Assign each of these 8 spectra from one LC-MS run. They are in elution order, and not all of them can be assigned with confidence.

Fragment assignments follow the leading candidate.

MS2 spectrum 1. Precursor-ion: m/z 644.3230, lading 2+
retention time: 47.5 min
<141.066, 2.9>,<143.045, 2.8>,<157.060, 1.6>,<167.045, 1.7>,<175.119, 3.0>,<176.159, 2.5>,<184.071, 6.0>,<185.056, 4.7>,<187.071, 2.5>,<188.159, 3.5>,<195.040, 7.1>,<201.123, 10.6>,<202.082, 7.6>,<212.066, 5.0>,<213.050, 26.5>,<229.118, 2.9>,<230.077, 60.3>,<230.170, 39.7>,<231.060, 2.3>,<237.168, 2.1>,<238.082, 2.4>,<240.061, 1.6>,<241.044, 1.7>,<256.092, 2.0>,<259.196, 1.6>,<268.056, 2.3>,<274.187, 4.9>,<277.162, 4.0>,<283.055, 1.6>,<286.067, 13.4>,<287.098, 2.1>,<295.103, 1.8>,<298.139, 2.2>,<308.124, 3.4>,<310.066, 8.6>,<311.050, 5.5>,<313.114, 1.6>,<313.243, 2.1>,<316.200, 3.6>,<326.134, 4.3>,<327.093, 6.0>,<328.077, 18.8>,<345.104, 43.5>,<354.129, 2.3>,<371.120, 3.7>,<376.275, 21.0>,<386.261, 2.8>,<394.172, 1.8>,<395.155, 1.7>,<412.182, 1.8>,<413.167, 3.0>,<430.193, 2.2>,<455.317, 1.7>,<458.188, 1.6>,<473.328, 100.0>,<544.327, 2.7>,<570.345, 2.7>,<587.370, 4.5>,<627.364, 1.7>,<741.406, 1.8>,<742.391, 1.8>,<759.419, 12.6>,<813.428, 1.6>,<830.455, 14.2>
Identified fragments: 376.275: y(1) | 473.328: y(2) | 587.370: y(3) | 759.419: y(5) | 830.455: y(6) | 230.077: b(2) | 345.104: b(3) | 458.188: b(4) | 455.317: y(2)-18 | 570.345: y(3)-17 | 627.364: y(4)-17 | 741.406: y(5)-18 | 742.391: y(5)-17 | 813.428: y(6)-17 | 212.066: b(2)-18 | 213.050: b(2)-17 | 327.093: b(3)-18 | 328.077: b(3)-17 | 202.082: a(2) | 430.193: a(4) | 187.071: internal-AD | 201.123: internal-DI-28 | 229.118: internal-DI | 231.060: internal-DD | 287.098: internal-DGN | 230.170: tag ion
Call: NDDIADGNPK(+229.16)
Conf.: 0.99
PTMs: a TMT 6/10/11-plex tag on K10
Protein's organism: Homo sapiens

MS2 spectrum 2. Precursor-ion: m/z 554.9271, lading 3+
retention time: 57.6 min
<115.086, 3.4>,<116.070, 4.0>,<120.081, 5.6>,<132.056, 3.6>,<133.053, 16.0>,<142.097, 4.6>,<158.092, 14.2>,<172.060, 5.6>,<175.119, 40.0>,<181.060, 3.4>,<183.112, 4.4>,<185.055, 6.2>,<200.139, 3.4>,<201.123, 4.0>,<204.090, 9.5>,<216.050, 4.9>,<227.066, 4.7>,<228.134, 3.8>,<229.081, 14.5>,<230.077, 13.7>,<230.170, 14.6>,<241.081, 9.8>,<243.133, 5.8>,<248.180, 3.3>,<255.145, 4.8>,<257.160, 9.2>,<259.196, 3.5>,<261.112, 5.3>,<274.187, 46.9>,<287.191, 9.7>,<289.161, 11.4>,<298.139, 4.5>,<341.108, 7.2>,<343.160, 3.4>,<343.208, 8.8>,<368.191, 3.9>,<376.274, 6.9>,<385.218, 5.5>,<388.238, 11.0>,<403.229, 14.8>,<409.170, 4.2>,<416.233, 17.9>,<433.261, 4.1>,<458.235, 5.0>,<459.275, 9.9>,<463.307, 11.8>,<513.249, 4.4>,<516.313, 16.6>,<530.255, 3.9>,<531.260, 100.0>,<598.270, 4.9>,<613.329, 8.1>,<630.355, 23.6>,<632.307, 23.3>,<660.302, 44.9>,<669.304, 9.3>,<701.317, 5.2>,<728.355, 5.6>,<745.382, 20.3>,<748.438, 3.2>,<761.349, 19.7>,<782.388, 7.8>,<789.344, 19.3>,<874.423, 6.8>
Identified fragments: 175.119: y(1) | 274.187: y(2) | 403.229: y(3) | 516.313: y(4) | 630.355: y(5) | 745.382: y(6) | 874.423: y(7) | 287.191: b(1) | 416.233: b(2) | 531.260: b(3) | 660.302: b(4) | 789.344: b(5) | 158.092: y(1)-17 | 257.160: y(2)-17 | 385.218: y(3)-18 | 613.329: y(5)-17 | 728.355: y(6)-17 | 513.249: b(3)-18 | 259.196: a(1) | 388.238: a(2) | 632.307: a(4) | 761.349: a(5) | 200.139: internal-NL-28 | 228.134: internal-NL | 230.077: internal-N(+0.98)N | 243.133: internal-LE | 343.160: internal-N(+0.98)NL | 230.170: tag ion
Call: (+229.16)-GEDEEEN(+0.98)NLEVR
Conf.: 0.98
PTMs: a TMT 6/10/11-plex tag on the N-terminus and deamidation on N7
Protein's organism: Homo sapiens

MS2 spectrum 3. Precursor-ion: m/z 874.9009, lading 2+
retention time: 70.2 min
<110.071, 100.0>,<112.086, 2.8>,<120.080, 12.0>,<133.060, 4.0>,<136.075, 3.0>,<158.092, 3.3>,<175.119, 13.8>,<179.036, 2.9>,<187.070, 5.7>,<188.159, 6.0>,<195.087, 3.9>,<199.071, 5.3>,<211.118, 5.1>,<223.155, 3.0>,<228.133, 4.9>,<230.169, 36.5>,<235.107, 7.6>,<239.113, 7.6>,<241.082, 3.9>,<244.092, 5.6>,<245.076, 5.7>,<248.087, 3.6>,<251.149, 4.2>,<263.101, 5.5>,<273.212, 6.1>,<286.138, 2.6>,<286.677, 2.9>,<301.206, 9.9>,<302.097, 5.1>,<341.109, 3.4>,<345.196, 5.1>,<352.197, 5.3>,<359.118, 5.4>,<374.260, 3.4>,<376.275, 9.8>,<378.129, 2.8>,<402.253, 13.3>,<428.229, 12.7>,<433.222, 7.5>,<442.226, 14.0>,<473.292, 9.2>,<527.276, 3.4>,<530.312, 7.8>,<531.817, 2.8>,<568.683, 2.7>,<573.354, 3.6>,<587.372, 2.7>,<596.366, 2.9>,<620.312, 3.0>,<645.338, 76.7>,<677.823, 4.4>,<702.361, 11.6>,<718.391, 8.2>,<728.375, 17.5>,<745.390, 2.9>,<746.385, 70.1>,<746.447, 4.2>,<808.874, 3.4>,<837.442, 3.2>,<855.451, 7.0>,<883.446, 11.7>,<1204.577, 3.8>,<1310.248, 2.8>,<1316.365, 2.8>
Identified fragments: 133.060: y(1) | 248.087: y(2) | 301.206: b(1) | 402.253: b(2) | 473.292: b(3) | 530.312: b(4) | 645.338: b(5) | 746.385: b(6) | 883.446: b(7) | 442.226: b(7)^2 | 527.276: b(9)^2 | 620.312: b(11)^2 | 677.823: b(12)^2 | 808.874: b(14)^2 | 378.129: y(3)-17 | 728.375: b(6)-18 | 433.222: b(7)-18^2 | 273.212: a(1) | 374.260: a(2) | 718.391: a(6) | 855.451: a(7) | 187.070: internal-GE | 211.118: internal-TH-28 | 223.155: internal-HL-28 | 228.133: internal-LGG | 235.107: internal-DF-28 | 239.113: internal-TH | 244.092: internal-AGD | 245.076: internal-ED | 251.149: internal-HL | 263.101: internal-DF | 302.097: internal-GED | 352.197: internal-THL | 359.118: internal-GGED | 110.071: immonium H | 120.080: immonium F | 230.169: tag ion
Call: (+229.16)-ATAGDTHLGGEDFDN
Conf.: 0.99
PTMs: a TMT 6/10/11-plex tag on the N-terminus

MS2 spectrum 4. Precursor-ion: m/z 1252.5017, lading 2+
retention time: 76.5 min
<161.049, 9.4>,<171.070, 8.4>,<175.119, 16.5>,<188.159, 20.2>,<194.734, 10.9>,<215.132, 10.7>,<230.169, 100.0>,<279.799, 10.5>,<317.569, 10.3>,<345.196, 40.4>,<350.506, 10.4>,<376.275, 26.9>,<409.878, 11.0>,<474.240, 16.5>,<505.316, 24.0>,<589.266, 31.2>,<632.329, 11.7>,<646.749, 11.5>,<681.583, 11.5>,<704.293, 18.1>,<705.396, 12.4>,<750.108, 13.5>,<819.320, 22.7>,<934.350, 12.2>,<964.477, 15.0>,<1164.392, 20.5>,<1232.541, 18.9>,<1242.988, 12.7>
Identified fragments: 376.275: y(1) | 505.316: y(2) | 705.396: y(4) | 345.196: b(1) | 474.240: b(2) | 589.266: b(3) | 704.293: b(4) | 819.320: b(5) | 934.350: b(6) | 1164.392: b(8) | 230.169: tag ion
Call: (+229.16)-DEDDDDDDFDDEEAEEK(+229.16)
Conf.: 0.99
PTMs: a TMT 6/10/11-plex tag on the N-terminus and a TMT 6/10/11-plex tag on K17
Protein's organism: Homo sapiens

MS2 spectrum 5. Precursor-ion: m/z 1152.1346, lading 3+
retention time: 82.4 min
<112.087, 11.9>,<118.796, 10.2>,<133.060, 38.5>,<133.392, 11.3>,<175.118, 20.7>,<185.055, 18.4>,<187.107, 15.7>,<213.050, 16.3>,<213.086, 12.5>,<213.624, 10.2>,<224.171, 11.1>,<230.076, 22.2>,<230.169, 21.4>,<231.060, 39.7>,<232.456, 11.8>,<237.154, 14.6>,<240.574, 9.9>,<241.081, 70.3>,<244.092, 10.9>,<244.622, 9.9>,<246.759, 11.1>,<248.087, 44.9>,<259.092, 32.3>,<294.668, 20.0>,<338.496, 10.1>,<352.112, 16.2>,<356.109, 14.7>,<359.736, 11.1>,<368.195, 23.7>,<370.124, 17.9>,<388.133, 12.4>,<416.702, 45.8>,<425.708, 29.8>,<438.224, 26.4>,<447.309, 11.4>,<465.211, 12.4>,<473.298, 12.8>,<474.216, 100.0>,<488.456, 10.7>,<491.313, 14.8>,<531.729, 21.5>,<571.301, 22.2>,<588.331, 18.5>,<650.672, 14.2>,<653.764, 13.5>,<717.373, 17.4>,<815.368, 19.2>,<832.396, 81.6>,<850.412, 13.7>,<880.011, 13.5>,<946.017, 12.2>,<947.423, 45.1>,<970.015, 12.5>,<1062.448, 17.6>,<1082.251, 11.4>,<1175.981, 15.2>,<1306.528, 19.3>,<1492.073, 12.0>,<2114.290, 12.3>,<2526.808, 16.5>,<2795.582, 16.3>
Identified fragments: 133.060: y(1) | 248.087: y(2) | 473.298: b(2) | 237.154: b(2)^2 | 588.331: b(3) | 294.668: b(3)^2 | 717.373: b(4) | 832.396: b(5) | 416.702: b(5)^2 | 947.423: b(6) | 474.216: b(6)^2 | 1062.448: b(7) | 531.729: b(7)^2 | 1306.528: b(9) | 653.764: b(9)^2 | 230.076: y(2)-18 | 231.060: y(2)-17 | 571.301: b(3)-17 | 815.368: b(5)-17 | 465.211: b(6)-18^2 | 241.081: internal-EE-18 | 244.092: internal-NE | 259.092: internal-EE | 370.124: internal-EEE-18 | 388.133: internal-EEE | 112.087: immonium R-17 | 230.169: tag ion
Call: (+229.16)-SRDEDN(+0.98)DEDEERLEEEEQNEEEEVDN
Conf.: 0.90
PTMs: a TMT 6/10/11-plex tag on the N-terminus and deamidation on N6
Protein's organism: Homo sapiens

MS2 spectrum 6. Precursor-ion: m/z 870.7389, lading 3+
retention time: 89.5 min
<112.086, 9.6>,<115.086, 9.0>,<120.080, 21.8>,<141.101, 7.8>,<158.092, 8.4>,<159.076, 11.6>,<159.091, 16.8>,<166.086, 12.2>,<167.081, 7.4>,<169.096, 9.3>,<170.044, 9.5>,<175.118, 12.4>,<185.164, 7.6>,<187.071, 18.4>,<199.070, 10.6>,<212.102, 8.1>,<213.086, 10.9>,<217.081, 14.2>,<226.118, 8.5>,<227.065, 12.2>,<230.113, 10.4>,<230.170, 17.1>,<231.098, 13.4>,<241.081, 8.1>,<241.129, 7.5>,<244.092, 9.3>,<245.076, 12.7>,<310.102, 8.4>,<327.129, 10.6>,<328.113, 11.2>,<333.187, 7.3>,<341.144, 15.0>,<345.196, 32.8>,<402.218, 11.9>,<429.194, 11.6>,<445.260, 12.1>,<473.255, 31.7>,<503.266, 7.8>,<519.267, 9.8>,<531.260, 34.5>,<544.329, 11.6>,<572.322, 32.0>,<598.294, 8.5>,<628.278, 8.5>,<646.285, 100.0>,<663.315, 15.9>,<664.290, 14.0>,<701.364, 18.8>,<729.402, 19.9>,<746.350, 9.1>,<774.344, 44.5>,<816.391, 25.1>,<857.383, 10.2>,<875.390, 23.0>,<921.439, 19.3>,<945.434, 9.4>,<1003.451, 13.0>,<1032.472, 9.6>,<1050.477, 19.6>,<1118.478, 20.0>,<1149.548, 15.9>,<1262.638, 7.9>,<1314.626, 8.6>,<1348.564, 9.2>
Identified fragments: 166.086: y(1) | 664.290: y(7) | 921.439: y(9) | 1050.477: y(10) | 1149.548: y(11) | 1262.638: y(12) | 345.196: b(1) | 402.218: b(2) | 531.260: b(3) | 646.285: b(4) | 774.344: b(5) | 875.390: b(6) | 1003.451: b(7) | 1118.478: b(8) | 1348.564: b(10) | 1032.472: y(10)-18 | 628.278: b(4)-18 | 857.383: b(6)-18 | 503.266: a(3) | 746.350: a(5) | 141.101: internal-PA-28 | 159.076: internal-GT | 169.096: internal-PA | 187.071: internal-GE | 199.070: internal-DT-18 | 212.102: internal-QT-18 | 213.086: internal-TE-18 | 217.081: internal-DT | 226.118: internal-PAG | 227.065: internal-ED-18 | 230.113: internal-QT | 231.098: internal-TE | 244.092: internal-DQ | 245.076: internal-ED | 341.144: internal-PAGD | 112.086: immonium R-17 | 120.080: immonium F | 230.170: tag ion
Call: (+229.16)-DGEDQTQDTELVETRPAGDGTF
Conf.: 0.99
PTMs: a TMT 6/10/11-plex tag on the N-terminus

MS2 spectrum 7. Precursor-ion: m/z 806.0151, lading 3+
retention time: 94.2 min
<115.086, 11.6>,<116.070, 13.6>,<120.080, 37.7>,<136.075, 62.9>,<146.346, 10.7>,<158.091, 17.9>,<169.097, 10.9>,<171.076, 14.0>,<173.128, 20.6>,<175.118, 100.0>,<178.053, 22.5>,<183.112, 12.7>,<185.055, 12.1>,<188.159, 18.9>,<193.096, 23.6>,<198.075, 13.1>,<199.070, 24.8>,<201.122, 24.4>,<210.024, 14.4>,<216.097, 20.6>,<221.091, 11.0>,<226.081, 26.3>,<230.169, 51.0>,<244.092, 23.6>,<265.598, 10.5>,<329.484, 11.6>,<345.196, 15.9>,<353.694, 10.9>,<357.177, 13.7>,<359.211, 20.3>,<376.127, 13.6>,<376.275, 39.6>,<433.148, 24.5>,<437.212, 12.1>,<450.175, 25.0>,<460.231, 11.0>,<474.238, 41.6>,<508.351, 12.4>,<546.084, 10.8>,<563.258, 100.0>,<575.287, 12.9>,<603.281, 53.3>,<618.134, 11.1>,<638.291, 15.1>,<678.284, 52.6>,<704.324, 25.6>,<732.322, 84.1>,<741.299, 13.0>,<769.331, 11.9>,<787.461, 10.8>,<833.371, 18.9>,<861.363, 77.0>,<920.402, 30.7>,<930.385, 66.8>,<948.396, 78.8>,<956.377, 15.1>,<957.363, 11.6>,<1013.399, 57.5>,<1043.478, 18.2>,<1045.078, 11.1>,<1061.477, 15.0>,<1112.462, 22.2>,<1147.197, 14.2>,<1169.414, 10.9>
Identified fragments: no assignments
Call: no confident match

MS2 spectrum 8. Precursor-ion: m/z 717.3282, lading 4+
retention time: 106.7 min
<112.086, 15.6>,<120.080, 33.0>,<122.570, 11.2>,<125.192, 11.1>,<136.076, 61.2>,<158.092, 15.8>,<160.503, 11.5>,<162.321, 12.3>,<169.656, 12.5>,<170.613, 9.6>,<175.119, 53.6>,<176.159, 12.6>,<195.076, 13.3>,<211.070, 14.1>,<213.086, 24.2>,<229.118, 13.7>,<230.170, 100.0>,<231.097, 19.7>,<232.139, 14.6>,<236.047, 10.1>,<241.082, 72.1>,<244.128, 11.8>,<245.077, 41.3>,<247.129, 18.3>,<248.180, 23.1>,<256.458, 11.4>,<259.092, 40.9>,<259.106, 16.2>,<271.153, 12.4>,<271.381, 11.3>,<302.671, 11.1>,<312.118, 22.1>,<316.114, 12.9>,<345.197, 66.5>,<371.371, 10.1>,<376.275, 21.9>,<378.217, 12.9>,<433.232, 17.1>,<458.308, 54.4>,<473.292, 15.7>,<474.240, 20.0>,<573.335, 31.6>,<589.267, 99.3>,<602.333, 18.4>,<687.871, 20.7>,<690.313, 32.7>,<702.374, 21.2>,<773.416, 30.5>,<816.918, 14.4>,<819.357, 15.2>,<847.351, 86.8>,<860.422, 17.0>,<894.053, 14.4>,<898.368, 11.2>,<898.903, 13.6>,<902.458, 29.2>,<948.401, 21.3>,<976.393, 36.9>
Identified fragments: 175.119: y(1) | 232.139: y(2) | 458.308: y(4) | 573.335: y(5) | 702.374: y(6) | 773.416: y(7) | 902.458: y(8) | 687.871: y(10)^2 | 816.918: y(12)^2 | 345.197: b(1) | 474.240: b(2) | 589.267: b(3) | 847.351: b(5) | 976.393: b(6) | 158.092: y(1)-17 | 819.357: a(5) | 948.401: a(6) | 316.114: internal-DEA | 602.333: internal-EK(+229.16)D | 112.086: immonium R-17 | 230.170: tag ion
Call: (+229.16)-N(+0.98)EDEEEEEEEK(+229.16)DEAEDLLGR
Conf.: 0.99
PTMs: a TMT 6/10/11-plex tag on the N-terminus, deamidation on N1 and a TMT 6/10/11-plex tag on K11
Protein's organism: Homo sapiens

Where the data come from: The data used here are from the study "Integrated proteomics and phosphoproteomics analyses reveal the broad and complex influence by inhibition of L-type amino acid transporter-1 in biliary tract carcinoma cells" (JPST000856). Taxonomy: Homo sapiens. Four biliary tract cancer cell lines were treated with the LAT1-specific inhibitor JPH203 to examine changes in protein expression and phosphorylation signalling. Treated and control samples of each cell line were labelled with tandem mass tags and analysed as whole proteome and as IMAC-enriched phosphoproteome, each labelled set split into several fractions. Digestion of the proteins employed trypsin. These spectra were measured on Q Exactive.